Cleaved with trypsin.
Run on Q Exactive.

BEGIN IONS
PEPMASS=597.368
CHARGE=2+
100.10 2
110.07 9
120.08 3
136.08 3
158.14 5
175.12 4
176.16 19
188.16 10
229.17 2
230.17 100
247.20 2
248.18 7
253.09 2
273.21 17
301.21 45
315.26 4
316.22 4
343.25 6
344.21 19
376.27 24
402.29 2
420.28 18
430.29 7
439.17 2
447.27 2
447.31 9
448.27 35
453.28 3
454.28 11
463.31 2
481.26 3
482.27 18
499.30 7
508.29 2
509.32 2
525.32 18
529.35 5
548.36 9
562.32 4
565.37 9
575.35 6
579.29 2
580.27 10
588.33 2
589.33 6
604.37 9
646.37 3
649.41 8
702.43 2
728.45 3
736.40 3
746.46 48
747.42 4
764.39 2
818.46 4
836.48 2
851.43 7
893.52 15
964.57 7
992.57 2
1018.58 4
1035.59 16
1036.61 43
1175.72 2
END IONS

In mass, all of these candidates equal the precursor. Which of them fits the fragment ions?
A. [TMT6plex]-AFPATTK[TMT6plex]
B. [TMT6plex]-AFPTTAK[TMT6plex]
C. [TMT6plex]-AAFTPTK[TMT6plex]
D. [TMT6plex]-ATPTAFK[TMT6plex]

Option B.

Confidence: 99%
Fragment matches: y1 (376.27); y2 (447.31); y3 (548.36); y4 (649.41); y5 (746.46); y6 (893.52); y6++ (447.27); b1 (301.21); b2 (448.27); b4 (646.37); b5 (747.42); b6 (818.46); y2-NH3 (430.29); y5-H2O (728.45); a1 (273.21); a2 (420.28); F immonium (120.08); whole tag (230.17)